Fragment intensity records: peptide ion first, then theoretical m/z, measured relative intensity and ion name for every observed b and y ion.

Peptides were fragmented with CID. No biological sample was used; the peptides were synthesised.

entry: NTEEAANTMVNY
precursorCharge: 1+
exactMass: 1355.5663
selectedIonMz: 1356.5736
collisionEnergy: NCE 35
mass_to_charge: [474.183,545.220,616.257,627.281,730.300,741.324,812.361,831.348,883.398,962.388,1012.440,1061.457,1141.483,1175.500,1242.531]
y: [1,2,6,1,7,7,16,18,5,16,9,40,10,100,2]
assignment: ["b(4)","b(5)","b(6)","y(5)","b(7)","y(6)","y(7)","b(8)","y(8)","b(9)","y(9)","b(10)","y(10)","b(11)","y(11)"]

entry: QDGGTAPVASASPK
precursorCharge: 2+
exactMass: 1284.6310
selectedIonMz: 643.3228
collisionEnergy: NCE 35
mass_to_charge: [244.093,301.114,331.198,358.136,378.716,402.235,414.235,459.183,489.267,530.221,560.304,579.293,627.273,659.372,726.342,756.425,797.379,827.462,884.411,928.510,955.448,985.531,1042.480,1139.533,1157.580]
y: [7,2,13,2,2,5,2,5,7,8,14,2,4,2,2,100,1,26,1,7,4,3,15,1,2]
assignment: ["b(2)","b(3)","y(3)","b(4)","y(8)(2+)","y(4)","y(9)(2+)","b(5)","y(5)","b(6)","y(6)","y(13)(2+)","b(7)","y(7)","b(8)","y(8)","b(9)","y(9)","b(10)","y(10)","b(11)","y(11)","b(12)","b(13)","y(13)"]

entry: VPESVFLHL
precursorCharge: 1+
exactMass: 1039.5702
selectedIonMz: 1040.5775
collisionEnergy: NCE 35
mass_to_charge: [382.245,413.203,512.271,529.313,628.382,659.340,715.414,772.424,844.456,909.483,941.509]
y: [3,3,3,14,5,12,27,23,13,100,8]
assignment: ["y(3)","b(4)","b(5)","y(4)","y(5)","b(6)","y(6)","b(7)","y(7)","b(8)","y(8)"]

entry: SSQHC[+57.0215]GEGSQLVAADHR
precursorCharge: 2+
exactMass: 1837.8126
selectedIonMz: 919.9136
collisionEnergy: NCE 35
mass_to_charge: [312.178,427.205,440.189,498.242,498.765,569.279,600.219,657.241,668.347,671.296,700.323,764.328,768.852,781.432,786.284,832.882,843.305,876.398,909.490,930.337,996.522,1053.544,1058.396,1171.480,1182.586,1239.608,1270.548,1341.585,1399.638,1412.622,1527.649,1536.697,1664.756]
y: [76,9,12,9,2,44,17,6,20,2,6,5,30,25,32,12,6,7,4,4,13,49,13,24,6,47,71,25,32,17,100,4,13]
assignment: ["y(2)","y(3)","b(4)","y(4)","y(9)(2+)","y(5)","b(5)","b(6)","y(6)","b(13)(2+)","y(13)(2+)","b(15)(2+)","y(14)(2+)","y(7)","b(7)","y(15)(2+)","b(8)","y(16)(2+)","y(8)","b(9)","y(9)","y(10)","b(10)","b(11)","y(11)","y(12)","b(12)","b(13)","y(13)","b(14)","b(15)","y(14)","y(15)"]

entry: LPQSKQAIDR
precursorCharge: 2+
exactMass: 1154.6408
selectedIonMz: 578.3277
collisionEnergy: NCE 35
mass_to_charge: [175.119,473.259,474.267,521.786,554.330,602.326,730.421,817.453,945.511,981.536]
y: [8,17,17,100,17,17,8,33,8,25]
assignment: ["y(1)","y(8)(2+)","y(4)","y(9)(2+)","b(5)","y(5)","y(6)","y(7)","y(8)","b(9)"]